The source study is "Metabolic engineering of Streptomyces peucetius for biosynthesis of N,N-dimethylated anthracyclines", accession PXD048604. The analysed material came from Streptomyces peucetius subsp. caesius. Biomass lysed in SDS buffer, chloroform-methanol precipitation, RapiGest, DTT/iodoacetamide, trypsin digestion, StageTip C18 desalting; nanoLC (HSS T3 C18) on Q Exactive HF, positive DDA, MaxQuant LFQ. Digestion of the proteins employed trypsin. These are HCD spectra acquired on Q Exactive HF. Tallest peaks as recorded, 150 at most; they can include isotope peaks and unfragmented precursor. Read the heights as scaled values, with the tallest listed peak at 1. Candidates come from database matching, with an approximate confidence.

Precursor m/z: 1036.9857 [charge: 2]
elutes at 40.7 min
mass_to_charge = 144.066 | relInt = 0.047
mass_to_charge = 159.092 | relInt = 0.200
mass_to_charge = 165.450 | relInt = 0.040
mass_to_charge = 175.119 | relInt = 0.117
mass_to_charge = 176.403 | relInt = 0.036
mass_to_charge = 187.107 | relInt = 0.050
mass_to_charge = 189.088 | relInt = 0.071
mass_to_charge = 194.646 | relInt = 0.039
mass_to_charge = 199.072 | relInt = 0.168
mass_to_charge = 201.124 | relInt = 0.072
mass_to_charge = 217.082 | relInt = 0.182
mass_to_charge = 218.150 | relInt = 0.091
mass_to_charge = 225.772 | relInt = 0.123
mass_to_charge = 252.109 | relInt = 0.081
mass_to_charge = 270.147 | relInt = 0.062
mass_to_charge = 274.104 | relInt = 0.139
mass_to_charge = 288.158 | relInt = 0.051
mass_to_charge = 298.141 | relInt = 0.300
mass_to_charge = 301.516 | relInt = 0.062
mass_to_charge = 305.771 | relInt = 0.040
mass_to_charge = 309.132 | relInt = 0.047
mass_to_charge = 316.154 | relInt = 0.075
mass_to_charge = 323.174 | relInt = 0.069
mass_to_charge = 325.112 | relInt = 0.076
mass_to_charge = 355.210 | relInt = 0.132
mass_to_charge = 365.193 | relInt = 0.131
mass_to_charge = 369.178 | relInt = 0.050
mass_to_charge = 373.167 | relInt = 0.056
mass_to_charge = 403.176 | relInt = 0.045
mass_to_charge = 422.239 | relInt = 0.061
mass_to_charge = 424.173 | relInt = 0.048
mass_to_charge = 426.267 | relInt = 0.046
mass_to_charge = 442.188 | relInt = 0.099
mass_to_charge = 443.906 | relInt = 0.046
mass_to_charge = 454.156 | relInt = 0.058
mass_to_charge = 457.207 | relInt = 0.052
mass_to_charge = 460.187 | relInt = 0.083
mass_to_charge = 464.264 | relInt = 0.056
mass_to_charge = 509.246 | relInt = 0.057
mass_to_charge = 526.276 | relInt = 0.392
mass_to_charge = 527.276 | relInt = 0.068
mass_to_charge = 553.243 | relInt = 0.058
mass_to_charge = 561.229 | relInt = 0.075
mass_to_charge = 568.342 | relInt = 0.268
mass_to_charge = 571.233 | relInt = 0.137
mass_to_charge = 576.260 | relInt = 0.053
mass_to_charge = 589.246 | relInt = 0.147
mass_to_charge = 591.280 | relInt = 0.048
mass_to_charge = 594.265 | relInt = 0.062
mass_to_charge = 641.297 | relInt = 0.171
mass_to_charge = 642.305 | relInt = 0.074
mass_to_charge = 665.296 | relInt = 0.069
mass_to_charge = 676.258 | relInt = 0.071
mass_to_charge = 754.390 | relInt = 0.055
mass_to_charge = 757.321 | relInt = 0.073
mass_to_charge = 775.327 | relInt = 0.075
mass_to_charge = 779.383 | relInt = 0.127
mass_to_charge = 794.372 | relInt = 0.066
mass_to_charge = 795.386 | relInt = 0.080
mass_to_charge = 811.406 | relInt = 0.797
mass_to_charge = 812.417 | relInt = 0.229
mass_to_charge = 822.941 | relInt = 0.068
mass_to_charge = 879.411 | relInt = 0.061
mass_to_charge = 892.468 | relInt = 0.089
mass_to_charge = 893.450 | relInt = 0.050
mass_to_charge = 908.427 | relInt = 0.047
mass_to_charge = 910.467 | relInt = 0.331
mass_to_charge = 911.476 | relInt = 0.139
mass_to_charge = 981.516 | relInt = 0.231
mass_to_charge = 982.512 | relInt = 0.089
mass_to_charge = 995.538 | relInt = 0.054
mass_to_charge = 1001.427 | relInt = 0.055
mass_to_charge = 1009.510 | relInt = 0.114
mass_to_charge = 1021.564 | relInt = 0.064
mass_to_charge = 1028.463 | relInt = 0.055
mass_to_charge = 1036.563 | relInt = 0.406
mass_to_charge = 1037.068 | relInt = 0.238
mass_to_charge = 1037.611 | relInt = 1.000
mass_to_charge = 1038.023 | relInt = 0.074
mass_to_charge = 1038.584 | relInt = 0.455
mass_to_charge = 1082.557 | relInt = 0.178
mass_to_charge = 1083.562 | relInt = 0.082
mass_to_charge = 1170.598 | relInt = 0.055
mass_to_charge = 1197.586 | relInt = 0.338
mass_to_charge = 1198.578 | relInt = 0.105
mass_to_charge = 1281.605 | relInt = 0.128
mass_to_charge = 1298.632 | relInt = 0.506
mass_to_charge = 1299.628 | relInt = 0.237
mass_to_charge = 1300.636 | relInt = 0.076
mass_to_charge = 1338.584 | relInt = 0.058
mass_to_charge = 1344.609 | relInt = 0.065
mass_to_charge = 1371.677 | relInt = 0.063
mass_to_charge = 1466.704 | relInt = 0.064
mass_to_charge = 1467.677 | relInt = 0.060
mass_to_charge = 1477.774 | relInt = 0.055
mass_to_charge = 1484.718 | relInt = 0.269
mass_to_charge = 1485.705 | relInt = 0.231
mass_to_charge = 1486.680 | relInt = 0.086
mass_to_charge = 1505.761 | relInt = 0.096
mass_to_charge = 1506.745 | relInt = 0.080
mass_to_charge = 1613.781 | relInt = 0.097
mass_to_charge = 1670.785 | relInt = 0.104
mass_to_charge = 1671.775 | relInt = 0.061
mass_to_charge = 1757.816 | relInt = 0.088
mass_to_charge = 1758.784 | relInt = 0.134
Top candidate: DTVSGEWTDTAVGLDGNHAK
Reliability: 99%
Mods: none
Molecular formula: C87H133N25O34
Theoretical neutral mass: 2071.9447 Da
Matched intensity: 56%
Backbone bonds with an ion: 16 of 19
Precursor neutral mass: 2071.957 Da
Stretches of unproven order: D1-T2, G16-N17, A19-K20
Marked peaks: 159.092: immonium W | 187.107: internal VS | 189.088: a_2 | 199.072: b_2-H2O | 201.124: y_2-NH3 | 217.082: b_2 | 218.150: y_2 | 252.109: internal NH | 274.104: internal SGE | 288.158: a_3 | 298.141: b_3-H2O | 309.132: internal GNH | 316.154: b_3 | 355.210: y_3 | 403.176: b_4 | 442.188: b_5-H2O | 509.246: y_5-NH3 | 526.276: y_5 | 527.276: y_5+i | 571.233: b_6-H2O | 589.246: b_6 | 641.297: y_6 | 642.305: y_6+i | 754.390: y_7 | 757.321: b_7-H2O | 775.327: b_7 | 794.372: y_8-NH3 | 811.406: y_8 | 812.417: y_8+i | 879.411: y_17²⁺ | 892.468: y_9-H2O | 893.450: y_9-NH3 | 910.467: y_9 | 911.476: y_9+i | 981.516: y_10 | 982.512: y_10+i | 1028.463: precursor-NH3²⁺ | 1082.557: y_11 | 1083.562: y_11+i | 1197.586: y_12 | 1281.605: y_13-NH3 | 1298.632: y_13 | 1299.628: y_13+i | 1300.636: y_13+2i | 1466.704: y_14-H2O | 1467.677: y_14-NH3 | 1484.718: y_14 | 1613.781: y_15 | 1670.785: y_16 | 1671.775: y_16+i | 1757.816: y_17